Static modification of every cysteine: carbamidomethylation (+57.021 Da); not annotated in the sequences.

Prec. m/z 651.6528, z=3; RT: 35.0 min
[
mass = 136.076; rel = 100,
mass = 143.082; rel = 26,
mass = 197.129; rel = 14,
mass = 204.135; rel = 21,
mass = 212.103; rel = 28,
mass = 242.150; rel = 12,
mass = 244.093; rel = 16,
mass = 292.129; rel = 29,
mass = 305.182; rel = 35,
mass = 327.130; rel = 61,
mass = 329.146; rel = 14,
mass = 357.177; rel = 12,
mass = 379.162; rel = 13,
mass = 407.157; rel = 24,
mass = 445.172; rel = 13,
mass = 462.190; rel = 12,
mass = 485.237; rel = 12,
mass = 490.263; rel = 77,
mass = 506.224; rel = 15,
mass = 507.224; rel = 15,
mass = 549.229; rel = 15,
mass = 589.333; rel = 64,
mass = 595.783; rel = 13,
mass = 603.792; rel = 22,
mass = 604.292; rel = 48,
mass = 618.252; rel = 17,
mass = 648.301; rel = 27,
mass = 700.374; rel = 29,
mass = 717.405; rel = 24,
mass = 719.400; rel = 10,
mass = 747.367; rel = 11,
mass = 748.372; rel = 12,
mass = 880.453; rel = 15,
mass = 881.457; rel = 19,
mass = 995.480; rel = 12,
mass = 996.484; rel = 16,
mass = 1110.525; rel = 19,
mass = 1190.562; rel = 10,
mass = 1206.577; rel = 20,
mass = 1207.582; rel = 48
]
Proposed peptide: AAVDAGYVPNDYQVGQTGK, near certain, 99%
Modifications: none | Calculated monoisotopic mass: 1951.9276 Da | Error: +4.6 ppm | Share of listed intensity explained: 72% | Backbone bonds with an ion: 12 of 18 | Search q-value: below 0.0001 | Order not fixed by the main ion series: A5-G6, P9-N10, Y12-Q13, G15-Q16, G18-K19
Peak annotations: 136.076: imm. Y, 143.082: b2, 197.129: internal VP, 204.135: y2, 212.103: internal PN, 242.150: b3, 244.093: internal DAG, 292.129: internal YQ, 305.182: y3, 327.130: internal PND, 357.177: b4, 407.157: internal DYQ, 485.237: b6, 490.263: y5, 506.224: internal DYQV, 589.333: y6, 603.792: y11(2+), 604.292: y17(3+), 618.252: internal PNDYQ, 648.301: b7, 747.367: b8, 880.453: y8, 995.480: y9, 1206.577: y11

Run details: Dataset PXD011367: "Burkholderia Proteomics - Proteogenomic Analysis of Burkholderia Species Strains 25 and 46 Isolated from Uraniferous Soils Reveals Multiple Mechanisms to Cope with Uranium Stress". The sample originates from Burkholderia sp. H5.7(2011). Two Burkholderia strains isolated from uranium-contaminated soil were grown in microcosms with or without uranyl nitrate to study how they cope with uranium stress. Cell proteomes from treated and untreated cultures at day 1, the time of maximum uranium depletion, were compared by label-free shotgun proteomics alongside genome sequencing. Recorded for this sample: strain: SRS-46; genome: SAMN08567954; material: cells; treatment: untreated (no uranium); dose: 0 µM uranium; time: 1 day; medium: 4 M medium with 0.04% yeast extract. The digest was prepared with trypsin. Acquisition was done on Q Exactive.